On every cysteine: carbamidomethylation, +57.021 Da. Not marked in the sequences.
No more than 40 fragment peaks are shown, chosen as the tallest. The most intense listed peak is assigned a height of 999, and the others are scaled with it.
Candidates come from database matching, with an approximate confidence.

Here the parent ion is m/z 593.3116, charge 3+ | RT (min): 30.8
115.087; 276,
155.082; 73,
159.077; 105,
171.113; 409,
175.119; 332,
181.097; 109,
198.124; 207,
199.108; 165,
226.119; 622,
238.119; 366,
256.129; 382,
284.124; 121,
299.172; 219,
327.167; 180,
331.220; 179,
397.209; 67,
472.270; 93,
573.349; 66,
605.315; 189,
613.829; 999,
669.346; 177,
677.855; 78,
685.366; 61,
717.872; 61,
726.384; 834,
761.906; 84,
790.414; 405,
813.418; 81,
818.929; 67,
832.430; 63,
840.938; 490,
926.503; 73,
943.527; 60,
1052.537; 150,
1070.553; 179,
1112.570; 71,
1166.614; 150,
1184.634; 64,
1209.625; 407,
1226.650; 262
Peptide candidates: {"PTGAPQPGELQELERR": "high, 99%"}
PTMs: none | Chemical formula: C75H124N24O26 | Calculated mass: 1776.9119 Da | Share of listed intensity explained: 90% | Cleavages seen: 10 of 15 | Observed mass: 1776.913 Da | Residues whose order the peaks leave open: P7-E9, L10-E12, L13-E14
Fragment matches:
internal PG: 155.082
internal TG: 159.077
a2: 171.113
y1: 175.119
b2-H2O: 181.097
internal PQ-CO: 198.124
b2: 199.108
internal PQ: 226.119
b3-H2O: 238.119
b3: 256.129
internal PGE: 284.124
a4: 299.172
b4: 327.167
y2: 331.220
internal PGEL: 397.209
y7++: 472.270
y4: 573.349
y10-NH3++: 605.315
y10++: 613.829
y11-NH3++: 669.346
y11++: 677.855
y5-NH3: 685.366
y12-NH3++: 717.872
y12++: 726.384
y13++: 761.906
y14++: 790.414
y6-NH3: 813.418
y15-NH3++: 832.430
y15++: 840.938
y7-NH3: 926.503
y7: 943.527
y9-NH3: 1112.570
y10-NH3: 1209.625
y10: 1226.650

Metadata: Conditions of this sample: run type: standard. Ion dissociation was performed by HCD. Sample: chemically synthesised peptides.